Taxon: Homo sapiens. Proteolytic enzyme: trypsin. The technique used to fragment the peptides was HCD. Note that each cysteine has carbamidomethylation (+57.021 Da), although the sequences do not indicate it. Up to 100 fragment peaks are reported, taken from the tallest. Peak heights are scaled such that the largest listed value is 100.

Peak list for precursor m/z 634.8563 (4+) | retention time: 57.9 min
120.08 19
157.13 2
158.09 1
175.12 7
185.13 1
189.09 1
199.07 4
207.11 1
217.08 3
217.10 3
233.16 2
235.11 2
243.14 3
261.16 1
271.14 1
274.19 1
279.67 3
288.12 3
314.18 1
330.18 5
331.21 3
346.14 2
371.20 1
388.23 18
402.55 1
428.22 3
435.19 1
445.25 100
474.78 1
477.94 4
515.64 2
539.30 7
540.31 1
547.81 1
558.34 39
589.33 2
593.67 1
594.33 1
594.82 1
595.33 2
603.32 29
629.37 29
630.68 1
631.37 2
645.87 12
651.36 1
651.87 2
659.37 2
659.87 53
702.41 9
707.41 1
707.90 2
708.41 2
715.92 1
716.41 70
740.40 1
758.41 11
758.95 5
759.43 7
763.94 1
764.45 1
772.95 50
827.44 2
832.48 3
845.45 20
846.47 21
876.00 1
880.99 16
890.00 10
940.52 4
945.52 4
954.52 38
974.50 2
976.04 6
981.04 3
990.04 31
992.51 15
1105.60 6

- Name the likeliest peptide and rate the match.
  ERRVFLFEQIIIFSEALGGGVR (prob. 99%)

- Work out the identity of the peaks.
  120.08 immonium F, 157.13 int AL-CO, 158.09 y1-NH3, 175.12 y1, 185.13 int AL, 189.09 int SE-CO, 199.07 int SE-H2O, 207.11 int FS-CO, 217.08 int SE, 217.10 int FS-H2O, 233.16 int FL-CO, 235.11 int FS, 261.16 int FL, 271.14 int GGGV, 274.19 y2, 279.67 y6^2, 288.12 int SEA, 314.18 y3-NH3, 331.21 y3, 371.20 y4-NH3, 388.23 y4, 402.55 b9^3, 428.22 y5-NH3, 435.19 int FSEA, 445.25 y5, 474.78 b7^2, 477.94 b11^3, 515.64 b12^3, 539.30 b8^2, 558.34 y6, 593.67 b14^3, 594.82 b9-NH3^2, 603.32 b9^2, 629.37 y7, 651.36 b10-NH3^2, 659.87 b10^2, 707.41 b11-H2O^2, 707.90 b11-NH3^2, 716.41 b11^2, 740.40 y8-H2O, 758.41 y8, 763.94 b12-H2O^2, 764.45 b12-H2O^2 M+1, 772.95 b12^2, 827.44 y9-H2O, 845.45 y9, 880.99 b14-H2O^2, 890.00 b14^2, 945.52 b15-H2O^2, 954.52 b15^2, 974.50 y10-H2O, 981.04 b16-H2O^2, 990.04 b16^2, 992.51 y10, 1105.60 y11

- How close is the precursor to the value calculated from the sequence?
  The mass error is 0.0 ppm, as the calculated m/z is 634.8563.

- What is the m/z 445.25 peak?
  Identity of m/z 445.25: y5 - the last 5 residues (GGGVR), charge 1+.

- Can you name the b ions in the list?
  b7, b8, b9, b10, b11, b12, b14, b15 and b16.

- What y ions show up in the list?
  y1, y2, y3, y4, y5, y6, y7, y8, y9, y10 and y11.